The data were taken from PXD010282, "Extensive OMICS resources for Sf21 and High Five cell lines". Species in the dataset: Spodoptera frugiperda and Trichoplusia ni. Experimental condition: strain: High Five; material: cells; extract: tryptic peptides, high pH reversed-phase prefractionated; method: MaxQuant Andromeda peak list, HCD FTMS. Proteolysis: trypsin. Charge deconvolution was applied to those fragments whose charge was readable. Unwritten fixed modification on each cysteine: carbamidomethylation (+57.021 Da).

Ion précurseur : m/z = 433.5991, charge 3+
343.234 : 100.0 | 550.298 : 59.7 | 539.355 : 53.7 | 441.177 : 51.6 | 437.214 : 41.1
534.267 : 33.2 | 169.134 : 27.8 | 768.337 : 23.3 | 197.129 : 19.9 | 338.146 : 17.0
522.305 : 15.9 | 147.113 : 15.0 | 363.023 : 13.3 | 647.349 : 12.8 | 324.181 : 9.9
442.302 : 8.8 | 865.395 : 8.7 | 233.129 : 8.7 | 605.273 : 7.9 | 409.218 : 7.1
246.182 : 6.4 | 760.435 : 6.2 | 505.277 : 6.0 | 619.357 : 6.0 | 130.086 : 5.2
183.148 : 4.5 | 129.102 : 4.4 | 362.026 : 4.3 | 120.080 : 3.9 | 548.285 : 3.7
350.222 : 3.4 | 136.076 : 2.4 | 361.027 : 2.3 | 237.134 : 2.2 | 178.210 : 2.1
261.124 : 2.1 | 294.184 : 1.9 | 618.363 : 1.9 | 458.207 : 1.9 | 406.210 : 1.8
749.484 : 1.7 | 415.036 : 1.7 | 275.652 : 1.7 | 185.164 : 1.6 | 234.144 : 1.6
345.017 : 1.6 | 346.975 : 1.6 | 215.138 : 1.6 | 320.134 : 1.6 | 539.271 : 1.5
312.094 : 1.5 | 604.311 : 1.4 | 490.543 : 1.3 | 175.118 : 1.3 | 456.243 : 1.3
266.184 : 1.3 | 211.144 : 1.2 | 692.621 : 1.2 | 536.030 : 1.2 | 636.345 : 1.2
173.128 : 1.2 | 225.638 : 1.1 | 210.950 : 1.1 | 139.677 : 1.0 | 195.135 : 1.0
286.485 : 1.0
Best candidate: AEHVIPLPVPVK
Est. probability: 0.99
Chemical formula: C62H103N15O15
Calculated monoisotopic mass: 1297.7758 Da
Error: -0.3 ppm
Matched intensity: 67%
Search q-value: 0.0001
Source protein: Sorting nexin-29-like (LOC113504556, A0A7E5WPR7)
Residues: 210-221
Precursor neutral mass: 1297.775 Da
Explained peaks:
ion	m/z
y3	343.23
b5	550.30
y5	539.36
b4	437.21
internal-PV-CO	169.13
internal-PV	197.13
b3	338.15
a5	522.31
y1	147.11
b6	647.35
b6²⁺	324.18
y4	442.30
a4	409.22
y2	246.18
b7	760.44
a6	619.36
y1-NH3	130.09
internal-IP-CO	183.15
y1-H2O	129.10
internal-HV	237.13
internal-PVP	294.18
b5²⁺	275.65
b3-H2O	320.13
internal-IP	211.14